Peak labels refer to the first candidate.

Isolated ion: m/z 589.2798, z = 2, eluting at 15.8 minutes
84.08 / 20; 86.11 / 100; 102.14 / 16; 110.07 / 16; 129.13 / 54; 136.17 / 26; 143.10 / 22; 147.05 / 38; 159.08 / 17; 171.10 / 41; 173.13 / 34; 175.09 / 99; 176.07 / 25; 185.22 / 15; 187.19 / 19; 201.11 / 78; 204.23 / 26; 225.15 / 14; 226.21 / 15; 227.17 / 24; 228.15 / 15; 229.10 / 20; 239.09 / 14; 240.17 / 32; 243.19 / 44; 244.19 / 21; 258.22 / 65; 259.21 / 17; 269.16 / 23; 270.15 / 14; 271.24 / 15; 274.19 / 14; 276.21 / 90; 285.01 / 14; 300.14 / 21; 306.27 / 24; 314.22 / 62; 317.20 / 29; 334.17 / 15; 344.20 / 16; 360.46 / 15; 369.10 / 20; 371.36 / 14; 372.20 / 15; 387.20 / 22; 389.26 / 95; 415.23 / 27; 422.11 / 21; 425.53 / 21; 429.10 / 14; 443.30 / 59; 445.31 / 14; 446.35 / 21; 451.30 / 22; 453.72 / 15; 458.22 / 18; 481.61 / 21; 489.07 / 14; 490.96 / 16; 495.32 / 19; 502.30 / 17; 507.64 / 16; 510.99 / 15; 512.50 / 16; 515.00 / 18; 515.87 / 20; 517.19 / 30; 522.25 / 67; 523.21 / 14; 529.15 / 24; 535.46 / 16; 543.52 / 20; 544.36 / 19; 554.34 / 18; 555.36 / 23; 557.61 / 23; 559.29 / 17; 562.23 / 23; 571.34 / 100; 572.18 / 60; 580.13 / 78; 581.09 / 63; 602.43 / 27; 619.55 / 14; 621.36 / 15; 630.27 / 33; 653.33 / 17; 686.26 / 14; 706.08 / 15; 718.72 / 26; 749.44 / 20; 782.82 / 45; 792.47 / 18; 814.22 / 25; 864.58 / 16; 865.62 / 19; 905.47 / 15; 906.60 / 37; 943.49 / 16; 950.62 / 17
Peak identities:
175.09: y1+ +R
451.30: y3+ +EM(ox)
522.25: y4+ +A
621.36: y5+ +V
749.44: y6+ +Q
171.10: b2+ +VA
300.14: b3+ +E
429.10: b4+ +E
143.10: a2+
580.13: p-H2O++
523.21: y4+ isotope
Rank 1: VAEEQVAEM(ox)R
Probability: 90%
Formula: C47H80N14O19S; Theoretical neutral mass: 1176.5445 Da; Precursor error: +0.5 ppm; Explained intensity: 15%; Bonds covered: 7 of 9; Protein: Dynein heavy chain, cytoplasmic (TGME49_294550, S8FCG7); Residues whose order the peaks leave open: V1-A2, E8-M9

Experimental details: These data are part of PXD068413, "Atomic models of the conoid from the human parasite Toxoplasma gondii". The origin of the sample is Toxoplasma gondii. Proteins were digested with trypsin. The data come from Orbitrap Eclipse. Fragment m/z values are accurate only to about 0.5.